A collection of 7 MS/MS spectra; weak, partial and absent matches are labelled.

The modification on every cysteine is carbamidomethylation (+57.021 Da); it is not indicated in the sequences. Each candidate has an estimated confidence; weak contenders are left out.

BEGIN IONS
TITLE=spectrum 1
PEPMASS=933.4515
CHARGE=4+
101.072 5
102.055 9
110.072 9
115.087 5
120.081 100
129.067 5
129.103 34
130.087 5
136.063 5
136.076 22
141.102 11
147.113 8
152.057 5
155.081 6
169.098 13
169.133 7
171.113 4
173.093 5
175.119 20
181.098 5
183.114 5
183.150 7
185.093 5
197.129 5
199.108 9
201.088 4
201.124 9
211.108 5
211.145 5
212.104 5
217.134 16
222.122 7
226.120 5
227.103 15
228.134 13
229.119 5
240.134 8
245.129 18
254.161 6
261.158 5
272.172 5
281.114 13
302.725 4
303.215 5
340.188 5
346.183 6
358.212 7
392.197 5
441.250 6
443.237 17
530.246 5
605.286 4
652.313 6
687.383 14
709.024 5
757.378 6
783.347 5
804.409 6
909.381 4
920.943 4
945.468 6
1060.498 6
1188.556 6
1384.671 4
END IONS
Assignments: 175.119: y1 +R, 303.215: y2 +K, 687.383: y6, 945.468: y8 +EE, 1060.498: y9 +D, 1188.556: y10 +Q, 1384.671: y12 +PV, 228.134: b2 +IN, 757.378: b7, 920.943: y17-98(2+), 211.108: b2-17, 358.212: PFL internal, 392.197: PFF internal, 530.246: PTTTE internal, 101.072: imm. Q, 102.055: imm. E, 120.081: imm. F
Match: INPTTTEPFFAPFLTLNSSVS[+79.9663]PVQDEEPASEKR with an M+2 precursor - low; else INPTTTEPFFAPFLTLNSS[+79.9663]VSPVQDEEPASEKR with an M+2 precursor - very low; else INPTTTEPFFAPFLTLNS[+79.9663]SVSPVQDEEPASEKR with an M+2 precursor - very low

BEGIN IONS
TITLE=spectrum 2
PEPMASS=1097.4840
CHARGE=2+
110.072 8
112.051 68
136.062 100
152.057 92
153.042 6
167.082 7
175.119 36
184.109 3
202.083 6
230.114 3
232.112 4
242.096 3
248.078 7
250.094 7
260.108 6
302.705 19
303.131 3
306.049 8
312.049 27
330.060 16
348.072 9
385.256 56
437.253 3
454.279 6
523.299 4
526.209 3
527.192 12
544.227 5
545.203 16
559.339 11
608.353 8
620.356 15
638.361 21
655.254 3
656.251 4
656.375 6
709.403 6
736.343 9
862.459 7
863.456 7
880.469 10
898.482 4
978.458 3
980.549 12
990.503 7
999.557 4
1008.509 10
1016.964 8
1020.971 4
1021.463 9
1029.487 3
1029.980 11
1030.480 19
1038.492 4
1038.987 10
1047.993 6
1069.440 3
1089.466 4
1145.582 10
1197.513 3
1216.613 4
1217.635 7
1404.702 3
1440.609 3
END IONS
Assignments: 175.119: y1 +R, 385.256: y3 +PL, 736.343: y6 +PSS[+79.9663], 978.458: y9 +GNA, 260.108: b2 +QM, 454.279: y4-98, 638.361: y6-98, 709.403: y7-98, 880.469: y9-98, 1008.509: y10-98, 1089.466: y10-17, 1145.582: y11-98, 1216.613: y12-98, 1404.702: y14-98, 242.096: b2-18, 544.227: b5-18, 545.203: b5-17, 1069.440: b10-17, 1197.513: b11-17, 232.112: a2, 303.131: SNT internal, 110.072: imm. H
Match: QMSNTQSTAHQGNAPSS[+79.9663]PLR with an M+2 precursor - moderate

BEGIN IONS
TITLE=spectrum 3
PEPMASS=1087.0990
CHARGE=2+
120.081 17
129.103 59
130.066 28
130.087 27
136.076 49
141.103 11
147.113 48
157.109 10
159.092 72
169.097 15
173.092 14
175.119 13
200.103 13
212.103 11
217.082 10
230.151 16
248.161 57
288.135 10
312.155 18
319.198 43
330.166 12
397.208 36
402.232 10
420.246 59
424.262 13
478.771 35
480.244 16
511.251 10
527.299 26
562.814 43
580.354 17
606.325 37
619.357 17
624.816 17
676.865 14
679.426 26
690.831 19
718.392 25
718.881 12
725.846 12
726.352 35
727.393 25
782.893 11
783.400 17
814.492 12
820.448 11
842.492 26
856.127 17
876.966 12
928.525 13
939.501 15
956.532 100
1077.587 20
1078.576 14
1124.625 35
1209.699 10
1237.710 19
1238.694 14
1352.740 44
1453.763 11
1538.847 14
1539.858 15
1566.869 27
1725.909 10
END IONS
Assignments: 147.113: y1 +K, 248.161: y2 +T, 319.198: y3 +A, 420.246: y4 +T, 606.325: y5 +W, 820.448: y7 +TL, 424.262: b4, 580.354: b6 +GV, 679.426: b7 +V, 842.492: b8 +Y, 956.532: b9 +N, 527.299: b10(2+) +P, 1124.625: b11 +A, 562.814: b11(2+), 1237.710: b12 +L, 619.357: b12(2+), 1352.740: b13 +D, 676.865: b13(2+), 1453.763: b14 +T, 727.393: b14(2+), 1566.869: b15 +L, 876.966: b16(2+) +W, 129.103: y1-18, 130.087: y1-17, 230.151: y2-18, 402.232: y4-18, 939.501: b9-17, 718.392: b14-18(2+), 718.881: b14-17(2+), 814.492: a8, 1077.587: prec-18(2+), 141.103: PA-28 internal, 169.097: PA internal, 173.092: TA internal, 212.103: NP internal, 217.082: DT internal, 288.135: WT internal, 312.155: LDT-18 internal, 330.166: LDT internal, 397.208: PALD internal, 136.076: imm. Y, 159.092: imm. W
Match: RPAVGVVYNPALDTLWTATK with an M+1 precursor - very high

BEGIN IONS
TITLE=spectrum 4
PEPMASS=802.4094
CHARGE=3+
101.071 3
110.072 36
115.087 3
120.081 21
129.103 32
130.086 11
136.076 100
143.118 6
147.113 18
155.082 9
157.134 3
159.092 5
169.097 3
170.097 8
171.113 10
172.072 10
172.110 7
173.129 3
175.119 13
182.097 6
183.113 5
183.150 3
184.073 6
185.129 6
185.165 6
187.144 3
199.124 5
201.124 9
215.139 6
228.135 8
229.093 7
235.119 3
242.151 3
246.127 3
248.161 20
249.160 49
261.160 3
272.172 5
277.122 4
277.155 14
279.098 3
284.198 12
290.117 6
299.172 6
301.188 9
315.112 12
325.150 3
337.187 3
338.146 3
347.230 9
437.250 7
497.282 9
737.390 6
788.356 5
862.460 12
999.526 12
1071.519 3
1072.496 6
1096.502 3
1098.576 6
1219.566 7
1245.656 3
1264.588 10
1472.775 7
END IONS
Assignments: 147.113: y1 +K, 248.161: y2 +T, 347.230: y3 +V, 862.460: y8, 999.526: y9 +H, 1098.576: y10 +V, 1245.656: y11 +F, 1472.775: y14 +GGL, 277.155: b2 +YL, 129.103: y1-18, 130.086: y1-17, 215.139: y4-17(2+), 249.160: a2, 143.118: IG-28 internal, 155.082: GP internal, 171.113: IG internal, 172.072: NG internal, 173.129: VT-28 internal, 183.113: VT-18 internal, 201.124: VT internal, 228.135: LN internal, 229.093: NN internal, 261.160: LF internal, 315.112: PGC internal, 110.072: imm. H, 120.081: imm. F, 136.076: imm. Y
Match: YLNGGPGCIGGLFVHTNNSVVTK with an M+1 precursor - moderate; else YLN[+0.9840]GGPGCIGGLFVHTNNSVVTK - very low

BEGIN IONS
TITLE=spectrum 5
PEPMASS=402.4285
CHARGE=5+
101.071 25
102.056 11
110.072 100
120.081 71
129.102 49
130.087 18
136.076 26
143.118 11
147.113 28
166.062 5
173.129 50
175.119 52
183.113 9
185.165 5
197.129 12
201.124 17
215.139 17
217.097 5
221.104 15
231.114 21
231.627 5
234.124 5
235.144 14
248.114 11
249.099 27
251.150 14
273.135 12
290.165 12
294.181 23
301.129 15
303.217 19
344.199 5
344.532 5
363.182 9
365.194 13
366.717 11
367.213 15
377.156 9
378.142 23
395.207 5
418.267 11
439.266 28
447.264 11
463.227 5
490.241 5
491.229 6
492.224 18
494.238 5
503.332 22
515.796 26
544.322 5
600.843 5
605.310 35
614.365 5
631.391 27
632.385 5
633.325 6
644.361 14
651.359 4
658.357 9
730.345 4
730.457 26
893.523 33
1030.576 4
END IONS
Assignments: 175.119: y1 +R, 303.217: y2 +K, 503.332: y4 +TV, 631.391: y5 +Q, 730.457: y6 +V, 893.523: y7 +Y, 447.264: y7(2+), 1030.576: y8 +H, 515.796: y8(2+), 344.199: y8(3+), 600.843: y10(2+) +GL, 644.361: y11(2+) +S, 365.194: b3 +VQH, 494.238: b4 +E, 614.365: y5-17, 395.207: SGLH internal, 101.071: imm. Q, 102.056: imm. E, 110.072: imm. H, 136.076: imm. Y, 344.532: y8(3+) iso1
Match: VQHEILSGLHYVQTVKR with an M+1 precursor - very high

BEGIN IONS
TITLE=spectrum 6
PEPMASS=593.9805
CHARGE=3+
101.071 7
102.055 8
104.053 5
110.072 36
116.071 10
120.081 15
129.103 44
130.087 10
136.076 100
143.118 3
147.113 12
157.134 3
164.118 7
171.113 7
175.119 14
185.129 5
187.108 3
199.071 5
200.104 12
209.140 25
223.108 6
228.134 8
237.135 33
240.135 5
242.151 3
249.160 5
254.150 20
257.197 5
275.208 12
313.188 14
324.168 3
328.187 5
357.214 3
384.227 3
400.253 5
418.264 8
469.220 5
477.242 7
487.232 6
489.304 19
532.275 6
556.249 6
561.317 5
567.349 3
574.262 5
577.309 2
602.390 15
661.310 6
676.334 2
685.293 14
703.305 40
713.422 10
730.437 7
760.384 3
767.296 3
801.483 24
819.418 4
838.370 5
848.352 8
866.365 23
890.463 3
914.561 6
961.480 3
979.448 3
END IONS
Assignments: 147.113: y1 +K, 275.208: y2 +K, 418.264: y3 +E[+14.0157], 489.304: y4 +A, 602.390: y5 +L, 730.437: y6 +Q, 801.483: y7 +A, 914.561: y8 +L, 237.135: b2 +HV, 324.168: b3 +S, 487.232: b4 +Y, 574.262: b5 +S, 703.305: b6 +E, 866.365: b7 +Y, 979.448: b8 +L, 129.103: y1-18, 130.087: y1-17, 257.197: y2-18, 400.253: y3-18, 713.422: y6-17, 357.214: y6-17(2+), 469.220: b4-18, 556.249: b5-18, 685.293: b6-18, 848.352: b7-18, 209.140: a2, 838.370: a7, 890.463: prec(2+), 157.134: LA-28 internal, 185.129: LA internal, 187.108: VS internal, 200.104: AQ internal, 242.151: QL internal, 313.188: LAQ internal, 328.187: LAE[+14.0157] internal, 384.227: AQLA internal, 101.071: imm. Q, 102.055: imm. E, 110.072: imm. H, 136.076: imm. Y
Match: HVSYSEYLAQLAE[+14.0157]KK - high

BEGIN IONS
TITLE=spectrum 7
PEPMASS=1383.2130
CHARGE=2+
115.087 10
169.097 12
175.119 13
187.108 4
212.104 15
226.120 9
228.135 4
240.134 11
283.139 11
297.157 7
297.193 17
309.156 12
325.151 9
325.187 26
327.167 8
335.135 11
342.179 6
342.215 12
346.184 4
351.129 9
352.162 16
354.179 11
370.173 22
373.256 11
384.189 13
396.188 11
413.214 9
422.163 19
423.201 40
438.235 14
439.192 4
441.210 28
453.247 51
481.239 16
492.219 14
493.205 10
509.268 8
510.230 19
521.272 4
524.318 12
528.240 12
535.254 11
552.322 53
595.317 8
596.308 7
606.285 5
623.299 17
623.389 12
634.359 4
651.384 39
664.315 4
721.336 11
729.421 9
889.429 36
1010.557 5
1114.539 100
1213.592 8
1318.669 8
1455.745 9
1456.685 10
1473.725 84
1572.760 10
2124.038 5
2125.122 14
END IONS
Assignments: 175.119: y1 +R, 346.184: y3 +GN, 664.315: y6 +GNF, 721.336: y7 +G, 889.429: y9 +PA, 1114.539: y11 +PQ, 1473.725: y14 +PYV, 370.173: b5, 441.210: b6 +A, 528.240: b7 +S, 1456.685: y14-17, 352.162: b5-18, 423.201: b6-18, 510.230: b7-18, 342.179: a5, 413.214: a6, 212.104: GGP internal, 226.120: GPA internal, 228.135: GGL internal, 240.134: PAA internal, 283.139: GGPA internal, 297.157: QPA internal, 325.187: VPQ internal, 327.167: PAAS internal, 354.179: QPAG internal, 453.247: PGGLQ internal
Match: SGGPAASIPGGLQVVPYVPQPAGGNFGNR with an M+1 precursor - high

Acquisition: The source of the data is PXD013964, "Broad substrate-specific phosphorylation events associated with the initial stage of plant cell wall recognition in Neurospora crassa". The sample was taken from Neurospora crassa. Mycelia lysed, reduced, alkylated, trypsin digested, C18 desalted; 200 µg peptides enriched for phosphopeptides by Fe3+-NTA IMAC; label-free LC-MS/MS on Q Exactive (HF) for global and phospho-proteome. Enzyme used for proteolysis: trypsin.